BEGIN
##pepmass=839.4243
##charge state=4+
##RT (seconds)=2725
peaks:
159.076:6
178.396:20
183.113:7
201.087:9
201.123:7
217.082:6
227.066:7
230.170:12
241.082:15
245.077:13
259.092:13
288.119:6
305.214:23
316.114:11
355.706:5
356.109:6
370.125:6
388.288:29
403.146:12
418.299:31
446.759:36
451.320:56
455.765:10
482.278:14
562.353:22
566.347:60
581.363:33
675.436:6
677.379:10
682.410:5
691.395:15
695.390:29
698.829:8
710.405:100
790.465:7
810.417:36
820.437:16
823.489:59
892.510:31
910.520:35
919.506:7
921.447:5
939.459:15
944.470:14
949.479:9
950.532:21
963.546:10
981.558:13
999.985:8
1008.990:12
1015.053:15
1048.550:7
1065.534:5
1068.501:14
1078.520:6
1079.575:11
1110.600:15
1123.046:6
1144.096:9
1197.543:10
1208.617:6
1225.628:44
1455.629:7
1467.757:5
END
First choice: (tmtpro)-LYELSAEDLEK(tmtpro)EEEEEDEDK(tmtpro)
Certainty: near certain
Formula: C126[13C]21H231N25[15N]6O56 | Theoretical neutral mass: 3353.6708 Da | Mass error: -0.8 ppm | Matched intensity: 84% | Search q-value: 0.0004
Peak annotations: 159.08: internal SA; 183.11: internal LS-H2O; 201.09: internal AE; 201.12: internal LS; 217.08: internal ED-CO; 227.07: internal ED-H2O; 241.08: internal EE-H2O; 245.08: internal ED; 259.09: internal EE; 288.12: internal SAE; 305.21: whole tag; 316.11: internal AED; 403.15: internal SAED; 418.30: b1; 451.32: y1; 562.35: internal EK(tmtpro); 566.35: y2; 581.36: b2; 675.44: internal LEK(tmtpro); 677.38: y3-H2O; 682.41: a3; 691.40: internal EK(tmtpro)E; 695.39: y3; 710.41: b3; 790.47: internal DLEK(tmtpro); 810.42: y4; 820.44: internal EK(tmtpro)EE; 823.49: b4; 892.51: b5-H2O; 910.52: b5; 921.45: y5-H2O; 939.46: y5; 944.47: y10²⁺; 950.53: b11²⁺; 963.55: b6-H2O; 981.56: b6; 999.99: y11-H2O²⁺; 1008.99: y11²⁺; 1015.05: b12²⁺; 1065.53: y12²⁺; 1068.50: y6; 1079.58: b13²⁺; 1110.60: b7; 1123.05: y13²⁺; 1144.10: b14²⁺; 1197.54: y7; 1208.62: b15²⁺; 1225.63: b8; 1455.63: y9; 1467.76: b10

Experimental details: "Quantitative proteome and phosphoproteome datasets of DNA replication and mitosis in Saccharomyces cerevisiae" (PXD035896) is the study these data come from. Source species: Saccharomyces cerevisiae. Conditions of this sample: strain: W303; material: cells; genotype: wild type; medium: YEPD (yeast extract, peptone, glucose); method: TMT isobaric labelling. Enzyme used for proteolysis: trypsin. Fragmented using HCD.